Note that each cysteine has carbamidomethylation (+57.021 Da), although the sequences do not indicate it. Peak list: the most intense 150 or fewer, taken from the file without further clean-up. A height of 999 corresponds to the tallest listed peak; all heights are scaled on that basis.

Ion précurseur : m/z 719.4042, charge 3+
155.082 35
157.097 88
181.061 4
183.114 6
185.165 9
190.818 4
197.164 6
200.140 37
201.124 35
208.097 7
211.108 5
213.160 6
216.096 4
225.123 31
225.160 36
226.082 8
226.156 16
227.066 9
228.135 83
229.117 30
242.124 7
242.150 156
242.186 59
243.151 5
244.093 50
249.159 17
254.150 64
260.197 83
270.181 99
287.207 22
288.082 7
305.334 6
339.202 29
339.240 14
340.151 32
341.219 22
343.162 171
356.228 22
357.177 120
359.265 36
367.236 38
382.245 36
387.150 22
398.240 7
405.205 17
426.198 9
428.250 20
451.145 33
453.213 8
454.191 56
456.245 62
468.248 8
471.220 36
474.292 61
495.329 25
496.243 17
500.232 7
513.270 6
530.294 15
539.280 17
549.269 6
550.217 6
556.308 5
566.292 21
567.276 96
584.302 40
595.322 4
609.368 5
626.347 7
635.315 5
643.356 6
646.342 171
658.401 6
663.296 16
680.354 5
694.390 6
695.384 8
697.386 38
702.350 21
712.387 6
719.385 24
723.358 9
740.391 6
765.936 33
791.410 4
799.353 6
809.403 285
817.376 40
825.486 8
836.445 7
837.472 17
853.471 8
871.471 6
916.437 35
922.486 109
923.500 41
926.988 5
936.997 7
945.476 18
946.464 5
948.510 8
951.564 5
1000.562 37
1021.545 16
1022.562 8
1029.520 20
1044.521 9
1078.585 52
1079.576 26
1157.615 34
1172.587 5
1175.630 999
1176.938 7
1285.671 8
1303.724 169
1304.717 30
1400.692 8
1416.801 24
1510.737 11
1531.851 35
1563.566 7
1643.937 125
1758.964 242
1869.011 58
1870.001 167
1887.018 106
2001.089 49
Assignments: int. PG = 155.08 | b2 = 157.10 | int. VL-CO = 185.17 | int. LN-CO = 200.14 | int. DL-CO = 201.12 | int. VL = 213.16 | int. QD-CO = 216.10 | int. KP = 226.16 | int. LN = 228.14 | int. DL = 229.12 | int. LQ = 242.15 | a3 = 242.19 | int. LQ 13C = 243.15 | int. QD = 244.09 | int. PGV = 254.15 | y2 = 260.20 | b3 = 270.18 | int. GDD = 288.08 | int. LKP = 339.24 | int. VLQ = 341.22 | int. DLN = 343.16 | int. NLK = 356.23 | int. LQD = 357.18 | y3 = 359.27 | int. PGVI = 367.24 | int. KPGV = 382.25 | int. GDDV = 387.15 | b4 = 398.24 | y7++ = 405.21 | int. YGDD = 451.15 | int. VLQD = 456.25 | int. QDLN = 471.22 | y4 = 474.29 | b5-NH3 = 496.24 | b5 = 513.27 | int. PGVIY = 530.29 | b6 = 626.35 | y12-H2O++ = 643.36 | y6 = 646.34 | b7 = 740.39 | y14++ = 765.94 | y7 = 809.40 | a8 = 825.49 | b8-NH3 = 836.45 | b8 = 853.47 | y16-NH3++ = 871.47 | y8 = 922.49 | y18++ = 1000.56 | y9 = 1021.55 | y10 = 1078.59 | y11-H2O = 1157.62 | y11 = 1175.63 | y12 = 1303.72 | y12 13C = 1304.72 | y13 = 1416.80 | y15 = 1643.94 | y16 = 1758.96 | y17-H2O = 1869.01 | y17-NH3 = 1870.00 | y17 = 1887.02
Ranking:
1. GVLQDLNLKPGVIYGDDVLK (very high)
Modified residues: none | Chemical formula: C98H162N24O30 | Theoretical neutral mass: 2155.1889 Da | Error: +0.9 ppm | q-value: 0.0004

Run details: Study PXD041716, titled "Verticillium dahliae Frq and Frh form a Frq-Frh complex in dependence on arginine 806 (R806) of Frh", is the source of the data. organism=Verticillium dahliae JR2. Sample details: strain: JR2; material: mycelium; medium: simulated xylem medium; time: 2 days; extract: GFP pull-down eluate. The protease here was trypsin. MS instrument: Q Exactive HF. Note that fragments of known charge are reported as if singly charged.